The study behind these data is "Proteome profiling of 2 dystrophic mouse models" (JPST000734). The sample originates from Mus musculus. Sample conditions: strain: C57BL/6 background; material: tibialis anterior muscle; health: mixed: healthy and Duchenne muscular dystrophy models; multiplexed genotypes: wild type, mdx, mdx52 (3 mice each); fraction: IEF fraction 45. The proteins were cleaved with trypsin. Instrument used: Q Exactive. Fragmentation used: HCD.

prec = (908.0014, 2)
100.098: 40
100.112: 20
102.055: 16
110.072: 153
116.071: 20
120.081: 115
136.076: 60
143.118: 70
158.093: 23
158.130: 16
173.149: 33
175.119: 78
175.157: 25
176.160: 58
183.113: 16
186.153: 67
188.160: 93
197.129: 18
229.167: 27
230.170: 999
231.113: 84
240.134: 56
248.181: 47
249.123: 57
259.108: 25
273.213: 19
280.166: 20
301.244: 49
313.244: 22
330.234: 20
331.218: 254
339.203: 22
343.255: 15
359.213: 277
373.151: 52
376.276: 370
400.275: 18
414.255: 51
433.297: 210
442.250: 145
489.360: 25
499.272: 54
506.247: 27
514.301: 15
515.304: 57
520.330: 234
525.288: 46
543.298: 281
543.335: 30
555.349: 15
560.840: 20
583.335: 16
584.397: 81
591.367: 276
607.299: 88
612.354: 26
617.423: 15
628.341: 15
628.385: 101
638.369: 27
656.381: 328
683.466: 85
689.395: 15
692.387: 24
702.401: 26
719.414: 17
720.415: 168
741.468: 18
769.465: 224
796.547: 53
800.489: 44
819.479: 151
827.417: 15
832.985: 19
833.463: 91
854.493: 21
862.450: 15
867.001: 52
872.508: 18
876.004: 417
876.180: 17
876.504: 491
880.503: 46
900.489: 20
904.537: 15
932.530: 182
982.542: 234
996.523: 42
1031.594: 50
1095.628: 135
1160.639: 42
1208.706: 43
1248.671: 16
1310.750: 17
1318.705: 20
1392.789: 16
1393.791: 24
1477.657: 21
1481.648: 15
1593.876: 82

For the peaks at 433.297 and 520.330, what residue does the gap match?
Gap: 87.033 | Match: serine (S) | Residue mass: 87.032

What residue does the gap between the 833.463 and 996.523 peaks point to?
A difference of 163.060 is observed; it matches tyrosine (Y), residue mass 163.063.

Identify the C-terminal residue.
K (lysine).

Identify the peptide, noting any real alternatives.
(+229.16)-EM(+15.99)TIIYVEASGK(+229.16) (confident, 99%)

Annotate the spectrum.
y1 (376.276) | y2 (433.297) | y3 (520.330) | y4 (591.367) | y5 (720.415) | y6 (819.479) | y7 (982.542) | y8 (1095.628) | y9 (1208.706) | b1 (359.213) | b2 (506.247) | b3 (607.299) | b5 (833.463) | b6 (996.523) | y5-H2O (702.401) | y11-CH4SO (1392.789) | b2-CH4SO (442.250) | b3-CH4SO (543.298) | b4-CH4SO (656.381) | b5-CH4SO (769.465) | b6-CH4SO (932.530) | b7-CH4SO (1031.594) | b8-CH4SO (1160.639) | b10-CH4SO (1318.705) | a1 (331.218) | parent-CH4SO++ (876.004) | Imm-E (102.055) | Imm-Y (136.076) | cleaved tag (230.170) | parent-CH4SO++ isotope (876.504) | y11-CH4SO isotope (1393.791)

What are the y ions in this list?
y1, y2, y3, y4, y5, y6, y7, y8 and y9.

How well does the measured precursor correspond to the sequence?
The m/z should be 908.0023 in theory, so the error is -1.0 ppm.

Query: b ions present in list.
b1, b2, b3, b5 and b6.